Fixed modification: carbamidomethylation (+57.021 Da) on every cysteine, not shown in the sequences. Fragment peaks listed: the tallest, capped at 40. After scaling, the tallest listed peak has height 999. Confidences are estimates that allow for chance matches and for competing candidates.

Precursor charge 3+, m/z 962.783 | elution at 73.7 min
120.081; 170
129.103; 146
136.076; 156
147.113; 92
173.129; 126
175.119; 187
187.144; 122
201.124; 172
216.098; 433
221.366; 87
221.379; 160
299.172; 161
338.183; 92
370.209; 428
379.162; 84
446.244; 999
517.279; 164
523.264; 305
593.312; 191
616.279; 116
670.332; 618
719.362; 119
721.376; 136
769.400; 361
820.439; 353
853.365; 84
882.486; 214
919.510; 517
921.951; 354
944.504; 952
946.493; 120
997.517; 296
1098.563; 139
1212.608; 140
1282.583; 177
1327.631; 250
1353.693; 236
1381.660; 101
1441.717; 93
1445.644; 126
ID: TNYGEEGTHVGSAAALDNTDLVFGQYR with an M+1 precursor
P(correct): 0.90
Modifications: none
Formula: C124H185N35O45
Calculated monoisotopic mass: 2884.3264 Da
Matched intensity: 37%
Precursor neutral mass: 2885.327 Da (M+1 peak)
Order not shown by the fragments: T1-N2, G4-A15, G24-Q25
Peak identities: 120.081 is immonium F; 136.076 is immonium Y; 175.119 is y1; 216.098 is b2; 338.183 is y2; 379.162 is b3; 523.264 is y4; 670.332 is y5; 769.400 is y6; 882.486 is y7; 997.517 is y8; 1098.563 is y9; 1212.608 is y10; 1327.631 is y11; 1445.644 is b15

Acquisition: Taxon: Homo sapiens. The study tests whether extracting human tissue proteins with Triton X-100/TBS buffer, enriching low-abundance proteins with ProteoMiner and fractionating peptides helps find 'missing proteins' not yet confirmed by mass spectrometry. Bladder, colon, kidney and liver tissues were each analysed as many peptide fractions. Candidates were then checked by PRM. Conditions of this sample: material: bladder tissue; method: LC-MS/MS, Q Exactive HF. Fragmentation was done with HCD.